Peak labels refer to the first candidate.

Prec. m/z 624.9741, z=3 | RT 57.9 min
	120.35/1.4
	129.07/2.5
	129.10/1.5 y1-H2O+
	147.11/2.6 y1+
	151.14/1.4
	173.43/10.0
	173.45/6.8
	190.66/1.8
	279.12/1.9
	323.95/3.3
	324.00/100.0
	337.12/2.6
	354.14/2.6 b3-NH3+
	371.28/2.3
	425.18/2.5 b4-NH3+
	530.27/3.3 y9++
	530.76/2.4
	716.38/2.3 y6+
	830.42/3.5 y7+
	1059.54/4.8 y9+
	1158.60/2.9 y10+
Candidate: QQNAC[+57.0215]LVTQNHSLMTK
Chance of being right: 90%
Monoisotopic mass: 1871.8982 Da; Matched intensity: 16%; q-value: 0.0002; Species: Mus musculus; Measured neutral mass: 1871.900 Da; Order not shown by the fragments: Q1-L6, T8-Q9, H11-T15

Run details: The analysed material came from Mus musculus. Recorded for this sample: material: testis lysate; treatment: SLX/SLXL1 antibody immunoprecipitation. Cleaved with trypsin. These are HCD spectra.